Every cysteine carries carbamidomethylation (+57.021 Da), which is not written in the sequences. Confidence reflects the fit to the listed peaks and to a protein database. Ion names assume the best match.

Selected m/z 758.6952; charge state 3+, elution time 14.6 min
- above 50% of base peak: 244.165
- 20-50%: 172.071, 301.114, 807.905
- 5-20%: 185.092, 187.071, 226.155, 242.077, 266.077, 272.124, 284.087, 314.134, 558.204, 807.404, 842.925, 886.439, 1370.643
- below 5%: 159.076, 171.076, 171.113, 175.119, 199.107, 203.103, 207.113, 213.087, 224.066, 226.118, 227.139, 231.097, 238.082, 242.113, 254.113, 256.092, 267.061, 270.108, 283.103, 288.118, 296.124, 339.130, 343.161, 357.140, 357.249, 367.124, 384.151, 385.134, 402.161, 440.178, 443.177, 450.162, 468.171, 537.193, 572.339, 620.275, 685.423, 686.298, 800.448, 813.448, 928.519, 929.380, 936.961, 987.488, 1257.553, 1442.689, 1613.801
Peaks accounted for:
159.076 SA internal
171.113 LG internal
172.071 b_2
185.092 TT-H2O internal
187.071 GE internal
199.107 PT internal
203.103 TT internal
213.087 ET-H2O internal
226.155 y_2-H2O
227.139 y_2-NH3
231.097 ET internal
244.165 y_2
270.108 GET-H2O internal
283.103 b_3-H2O
284.087 b_3-NH3
288.118 GET internal
296.124 PTD-H2O internal
301.114 b_3
314.134 PTD internal
357.249 y_3
384.151 b_4-H2O
385.134 b_4-NH3
402.161 b_4
443.177 PTDE internal
558.204 PTDED internal
572.339 y_6
685.423 y_7
686.298 PTDEDK internal
800.448 y_8
807.404 y_15++
807.905 y_15++ isotope
842.925 y_16++
886.439 y_17++
936.961 y_18++
987.488 y_19++
1613.801 y_15
Candidates, best first:
#1 NGETTSAPTDEDKQDLGSAIPK: very high
Theoretical neutral mass: 2273.0659 Da; Precursor mass error: -0.9 ppm; Intensity explained: 78%; Bonds covered: 11 of 21; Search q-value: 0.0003; Residues the ladder does not order: N1-G2, P8-Q14, G17-A19, P21-K22

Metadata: Protease for the digest: trypsin. MS2 spectra: HCD, acquired on Q Exactive.